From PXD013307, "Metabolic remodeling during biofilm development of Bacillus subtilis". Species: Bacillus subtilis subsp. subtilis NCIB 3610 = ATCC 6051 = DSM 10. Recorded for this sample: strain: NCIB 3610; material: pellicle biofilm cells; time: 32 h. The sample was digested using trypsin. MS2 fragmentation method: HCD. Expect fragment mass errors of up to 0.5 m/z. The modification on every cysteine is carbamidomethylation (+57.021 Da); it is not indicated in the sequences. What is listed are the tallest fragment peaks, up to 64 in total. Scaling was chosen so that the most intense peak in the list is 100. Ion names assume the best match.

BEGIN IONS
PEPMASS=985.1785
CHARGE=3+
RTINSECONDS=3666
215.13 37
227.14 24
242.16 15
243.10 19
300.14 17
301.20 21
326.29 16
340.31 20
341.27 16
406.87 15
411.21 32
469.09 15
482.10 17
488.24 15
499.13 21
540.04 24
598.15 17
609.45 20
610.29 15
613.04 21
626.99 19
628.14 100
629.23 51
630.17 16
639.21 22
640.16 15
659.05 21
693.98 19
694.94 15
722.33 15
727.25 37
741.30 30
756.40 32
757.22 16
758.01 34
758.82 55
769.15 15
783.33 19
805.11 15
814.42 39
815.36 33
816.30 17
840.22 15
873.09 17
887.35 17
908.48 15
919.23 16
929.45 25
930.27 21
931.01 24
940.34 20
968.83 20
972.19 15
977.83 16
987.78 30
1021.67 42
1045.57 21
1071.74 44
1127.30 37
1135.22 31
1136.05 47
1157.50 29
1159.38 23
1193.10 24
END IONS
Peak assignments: 628.14 is y5 or b13++, 814.42 is y7, 727.25 is y6, 756.40 is b8, 1157.50 is y10, 929.45 is y8, 300.14 is b3, 757.22 is b8 isotope, 805.11 is b16-H2O++
Top candidate: AVEGNTALANKSVEELVADLDSVPENIR [fairly high]
PTMs: none
Molecular formula: C125H209N35O47
Monoisotopic mass: 2952.5040 Da
Intensity explained: 20%
Backbone bonds with an ion: 6 of 27
Protein match: Superoxide dismutase [Mn] (sodA, P54375)
Location: 42-69
Measured neutral mass: 2952.514 Da